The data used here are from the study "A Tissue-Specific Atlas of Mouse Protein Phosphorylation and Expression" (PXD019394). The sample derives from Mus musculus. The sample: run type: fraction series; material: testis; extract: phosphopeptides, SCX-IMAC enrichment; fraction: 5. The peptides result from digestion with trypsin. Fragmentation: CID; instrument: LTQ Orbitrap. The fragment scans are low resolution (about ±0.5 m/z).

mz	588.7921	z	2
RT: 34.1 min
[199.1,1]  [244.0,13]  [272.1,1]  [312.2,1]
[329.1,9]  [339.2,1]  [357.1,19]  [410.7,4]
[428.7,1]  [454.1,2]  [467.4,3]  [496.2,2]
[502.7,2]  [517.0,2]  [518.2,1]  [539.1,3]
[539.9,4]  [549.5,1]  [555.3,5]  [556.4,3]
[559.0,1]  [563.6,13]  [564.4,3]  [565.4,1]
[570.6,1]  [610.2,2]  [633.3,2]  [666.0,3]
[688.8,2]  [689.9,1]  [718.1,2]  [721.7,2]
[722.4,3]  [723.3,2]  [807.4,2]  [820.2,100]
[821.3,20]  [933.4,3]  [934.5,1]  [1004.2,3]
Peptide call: TAAIPINGS(+79.97)PR
Confidence: firm, 99%
Modified residues: phosphorylation on S9 | Matched intensity: 72% | Bonds covered: 2 of 10 | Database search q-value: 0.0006 | Residues whose order the peaks leave open: T1-A3, P5-R11
Peak annotations: 244.0 [b3], 329.1 [a4], 357.1 [b4], 410.7 [y7^2], 467.4 [y8^2], 722.4 [y7-H3PO4], 807.4 [b9-H3PO4], 820.2 [y7], 821.3 [y7 M+1], 933.4 [y8], 934.5 [y8 M+1]